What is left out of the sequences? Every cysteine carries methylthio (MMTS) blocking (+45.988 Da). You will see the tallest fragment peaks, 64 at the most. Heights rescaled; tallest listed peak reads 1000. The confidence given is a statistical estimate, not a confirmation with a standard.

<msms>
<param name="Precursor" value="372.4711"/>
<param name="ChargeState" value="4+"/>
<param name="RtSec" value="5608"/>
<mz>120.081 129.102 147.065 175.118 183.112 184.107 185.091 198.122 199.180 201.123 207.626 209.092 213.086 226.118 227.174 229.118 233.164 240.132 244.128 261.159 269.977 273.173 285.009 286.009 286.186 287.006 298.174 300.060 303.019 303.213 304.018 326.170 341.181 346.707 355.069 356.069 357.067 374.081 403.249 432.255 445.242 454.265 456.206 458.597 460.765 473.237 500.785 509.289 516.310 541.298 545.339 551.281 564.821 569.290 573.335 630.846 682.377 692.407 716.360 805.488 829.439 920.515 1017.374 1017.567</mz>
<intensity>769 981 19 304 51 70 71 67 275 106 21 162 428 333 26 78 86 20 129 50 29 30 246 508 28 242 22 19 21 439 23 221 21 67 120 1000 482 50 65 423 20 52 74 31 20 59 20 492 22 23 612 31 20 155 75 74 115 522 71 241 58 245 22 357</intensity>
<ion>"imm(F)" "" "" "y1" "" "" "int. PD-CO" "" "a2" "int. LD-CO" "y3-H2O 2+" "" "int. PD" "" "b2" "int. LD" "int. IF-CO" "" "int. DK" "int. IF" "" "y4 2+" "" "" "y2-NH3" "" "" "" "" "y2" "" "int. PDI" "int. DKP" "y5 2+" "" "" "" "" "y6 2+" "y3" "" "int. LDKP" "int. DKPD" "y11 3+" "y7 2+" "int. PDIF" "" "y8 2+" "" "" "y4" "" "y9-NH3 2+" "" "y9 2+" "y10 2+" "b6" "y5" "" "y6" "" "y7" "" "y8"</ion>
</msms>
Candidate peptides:
* LLDKPDIFLEKR (0.99)
PTMs: none | Error: -0.1 ppm | Cleavages seen: 11 of 11 | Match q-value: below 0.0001 | Protein's organism: Saccharomyces cerevisiae | Neutral mass: 1485.855 Da | Order not shown by the fragments: none

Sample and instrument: Biological source: Saccharomyces cerevisiae. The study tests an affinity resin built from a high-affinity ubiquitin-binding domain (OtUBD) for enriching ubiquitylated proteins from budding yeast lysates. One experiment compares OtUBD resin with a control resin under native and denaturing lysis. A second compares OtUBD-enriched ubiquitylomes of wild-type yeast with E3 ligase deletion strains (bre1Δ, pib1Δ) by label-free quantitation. Recorded for this sample: material: whole cell lysate, affinity pulldown eluate; medium: YPD; time: mid-exponential phase. Proteins were proteolysed with trypsin. These spectra were measured on Q Exactive.